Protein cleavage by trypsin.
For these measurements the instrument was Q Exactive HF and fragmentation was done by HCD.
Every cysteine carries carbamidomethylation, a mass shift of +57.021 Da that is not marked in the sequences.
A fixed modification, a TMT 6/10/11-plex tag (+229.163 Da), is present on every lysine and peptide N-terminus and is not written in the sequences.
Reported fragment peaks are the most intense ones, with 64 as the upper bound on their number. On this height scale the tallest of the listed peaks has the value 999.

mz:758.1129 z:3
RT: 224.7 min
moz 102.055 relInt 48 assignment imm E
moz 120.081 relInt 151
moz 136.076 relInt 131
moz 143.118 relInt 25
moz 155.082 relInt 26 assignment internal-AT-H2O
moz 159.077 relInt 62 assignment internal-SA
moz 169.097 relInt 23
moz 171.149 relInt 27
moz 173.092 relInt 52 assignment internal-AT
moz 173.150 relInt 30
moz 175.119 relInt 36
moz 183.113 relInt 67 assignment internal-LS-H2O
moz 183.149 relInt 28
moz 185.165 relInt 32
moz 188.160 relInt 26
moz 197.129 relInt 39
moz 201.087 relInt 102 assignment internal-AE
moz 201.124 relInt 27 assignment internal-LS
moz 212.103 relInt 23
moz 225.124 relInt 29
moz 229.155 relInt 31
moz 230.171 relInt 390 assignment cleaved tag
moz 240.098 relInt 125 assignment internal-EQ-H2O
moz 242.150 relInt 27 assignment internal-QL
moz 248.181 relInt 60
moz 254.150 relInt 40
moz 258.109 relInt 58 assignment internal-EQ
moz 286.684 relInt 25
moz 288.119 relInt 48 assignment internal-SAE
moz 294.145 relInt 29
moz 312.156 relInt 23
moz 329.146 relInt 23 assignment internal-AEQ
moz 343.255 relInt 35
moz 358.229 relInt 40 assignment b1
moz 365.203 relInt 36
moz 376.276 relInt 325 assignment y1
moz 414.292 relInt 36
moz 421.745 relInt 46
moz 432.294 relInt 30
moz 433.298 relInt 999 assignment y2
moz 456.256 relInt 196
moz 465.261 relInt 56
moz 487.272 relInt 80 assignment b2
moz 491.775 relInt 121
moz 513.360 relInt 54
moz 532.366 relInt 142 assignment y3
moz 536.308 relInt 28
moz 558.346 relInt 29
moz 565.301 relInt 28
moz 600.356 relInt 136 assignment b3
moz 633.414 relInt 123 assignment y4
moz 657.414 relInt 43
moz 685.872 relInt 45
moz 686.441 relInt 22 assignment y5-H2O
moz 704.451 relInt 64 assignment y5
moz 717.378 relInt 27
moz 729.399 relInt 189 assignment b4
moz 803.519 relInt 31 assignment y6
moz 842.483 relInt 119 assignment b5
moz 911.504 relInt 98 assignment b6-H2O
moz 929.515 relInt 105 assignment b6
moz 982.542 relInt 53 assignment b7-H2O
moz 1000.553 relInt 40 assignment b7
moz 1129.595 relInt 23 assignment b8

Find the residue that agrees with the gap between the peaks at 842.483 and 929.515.
For a gap of 87.032, the match is serine (S), with residue mass 87.032.

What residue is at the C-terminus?
Lysine (K)

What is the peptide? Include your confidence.
QEIELSAEQLVVATVGK
Conf.: 99%

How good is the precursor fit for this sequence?
That is an error of +3.4 ppm, since the calculated m/z is 758.1103.

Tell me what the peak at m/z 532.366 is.
It is y3 at m/z 532.366: the last 3 residues (VGK), charge 1+.

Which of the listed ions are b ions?
b1, b2, b3, b4, b5, b6, b7 and b8.

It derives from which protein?
MPN domain-containing protein (EMIHUDRAFT_73171, R1F4L3), residues 261 to 277.